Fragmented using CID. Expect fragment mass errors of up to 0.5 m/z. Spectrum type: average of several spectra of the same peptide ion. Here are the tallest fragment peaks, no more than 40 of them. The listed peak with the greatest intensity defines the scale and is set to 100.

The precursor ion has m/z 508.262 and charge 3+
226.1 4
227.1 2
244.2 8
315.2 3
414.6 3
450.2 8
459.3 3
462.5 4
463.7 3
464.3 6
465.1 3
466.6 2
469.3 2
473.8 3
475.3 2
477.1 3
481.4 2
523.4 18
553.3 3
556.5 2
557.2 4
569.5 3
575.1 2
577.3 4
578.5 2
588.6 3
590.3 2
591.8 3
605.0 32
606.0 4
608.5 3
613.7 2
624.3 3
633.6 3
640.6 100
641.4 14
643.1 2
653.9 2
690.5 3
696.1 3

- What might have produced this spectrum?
  DQAYFAHLLGM[Oxidation]LK, 99%

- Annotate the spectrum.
  244.2: b2 | 315.2: b3 | 464.3: y4 | 523.4: y9^2 | 577.3: y5 | 605.0: y10^2 | 640.6: y11^2 | 690.5: y6